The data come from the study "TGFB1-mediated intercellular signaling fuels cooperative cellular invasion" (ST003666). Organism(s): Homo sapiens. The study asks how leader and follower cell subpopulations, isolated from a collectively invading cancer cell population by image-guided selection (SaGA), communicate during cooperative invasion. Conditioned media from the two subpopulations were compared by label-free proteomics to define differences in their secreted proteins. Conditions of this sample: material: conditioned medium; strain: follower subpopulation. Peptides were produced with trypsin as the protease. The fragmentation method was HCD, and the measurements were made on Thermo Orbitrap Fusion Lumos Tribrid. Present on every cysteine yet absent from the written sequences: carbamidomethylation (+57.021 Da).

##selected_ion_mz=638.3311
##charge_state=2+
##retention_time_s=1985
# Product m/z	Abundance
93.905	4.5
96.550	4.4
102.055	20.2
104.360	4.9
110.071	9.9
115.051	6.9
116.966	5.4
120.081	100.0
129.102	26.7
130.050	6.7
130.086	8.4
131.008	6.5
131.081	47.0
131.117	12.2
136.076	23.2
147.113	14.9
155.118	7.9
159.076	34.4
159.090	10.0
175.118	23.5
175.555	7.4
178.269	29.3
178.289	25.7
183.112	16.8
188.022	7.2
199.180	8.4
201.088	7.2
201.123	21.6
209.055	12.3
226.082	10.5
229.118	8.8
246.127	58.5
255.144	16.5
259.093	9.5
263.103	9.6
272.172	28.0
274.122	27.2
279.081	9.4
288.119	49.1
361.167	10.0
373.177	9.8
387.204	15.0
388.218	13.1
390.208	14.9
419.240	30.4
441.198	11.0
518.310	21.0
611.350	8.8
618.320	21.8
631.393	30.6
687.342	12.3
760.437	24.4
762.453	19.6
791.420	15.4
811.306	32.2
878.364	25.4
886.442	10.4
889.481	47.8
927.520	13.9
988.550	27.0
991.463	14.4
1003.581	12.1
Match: SAEVEEIVFPR (prob. 0.99)
Elemental formula: C57H90N14O19; Calculated mass: 1274.6507 Da; Mass error: -2.4 ppm; Share of listed intensity explained: 46%; Bond coverage: 9 of 10; Protein match: Cadherin-2 (CDH2, P19022); Species: Homo sapiens; Measured neutral mass: 1274.648 Da; Peptide ends: one end was not made by the enzyme; Residues the ladder does not order: S1-A2
Peak annotations: y1 (175.118), y2 (272.172), y3 (419.240), y4 (518.310), y5 (631.393), y6 (760.437), y7 (889.481), y8 (988.550), b2 (159.076), b3 (288.119), y2-NH3 (255.144), a2 (131.081), internal-AE (201.088), internal-EV-CO (201.123), internal-EV (229.118), internal-EE (259.093), Imm-E (102.055), Imm-F (120.081)